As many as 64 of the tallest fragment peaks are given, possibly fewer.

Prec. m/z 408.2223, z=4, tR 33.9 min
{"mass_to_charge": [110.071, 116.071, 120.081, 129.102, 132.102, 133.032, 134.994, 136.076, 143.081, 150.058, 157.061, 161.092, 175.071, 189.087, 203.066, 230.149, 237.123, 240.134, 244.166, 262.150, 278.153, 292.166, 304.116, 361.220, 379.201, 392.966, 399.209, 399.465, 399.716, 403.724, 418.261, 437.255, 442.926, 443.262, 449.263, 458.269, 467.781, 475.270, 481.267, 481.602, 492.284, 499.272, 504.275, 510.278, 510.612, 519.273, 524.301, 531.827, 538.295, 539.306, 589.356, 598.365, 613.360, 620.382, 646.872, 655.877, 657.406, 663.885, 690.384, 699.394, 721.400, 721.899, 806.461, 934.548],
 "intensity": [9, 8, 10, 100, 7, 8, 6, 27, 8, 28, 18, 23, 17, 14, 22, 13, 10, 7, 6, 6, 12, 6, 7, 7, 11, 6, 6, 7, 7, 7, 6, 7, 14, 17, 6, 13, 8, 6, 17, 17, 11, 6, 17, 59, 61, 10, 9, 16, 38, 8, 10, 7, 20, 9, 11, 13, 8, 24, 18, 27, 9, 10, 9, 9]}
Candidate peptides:
#1 TSDTYKKWKLTKM (confidence 0.99)
Calculated mass: 1628.8596 Da | Matched intensity: 46% | Backbone bonds with an ion: 12 of 12 | Organism: Homo sapiens
Peak annotations: 136.076 = immonium Y, 150.058 = y1, 161.092 = a2, 189.087 = b2, 278.153 = y2, 304.116 = b3, 379.201 = y3, 403.724 = prec-H2O 4+, 442.926 = y10 3+, 443.262 = y10 3+ isotope, 467.781 = y7 2+, 481.267 = y11 3+, 481.602 = y11 3+ isotope, 492.284 = y4, 510.278 = y12 3+, 510.612 = y12 3+ isotope, 531.827 = y8 2+, 613.360 = y9 2+, 620.382 = y5, 663.885 = y10 2+, 721.400 = y11 2+, 721.899 = y11 2+ isotope, 806.461 = y6, 934.548 = y7

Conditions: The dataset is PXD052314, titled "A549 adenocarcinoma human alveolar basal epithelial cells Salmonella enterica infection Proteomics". The study's record names Escherichia coli and Homo sapiens. Conditions of this sample: strain: A549; material: cells. Prep note: protease digestion skipped. Acquisition: HCD on Orbitrap Exploris 480.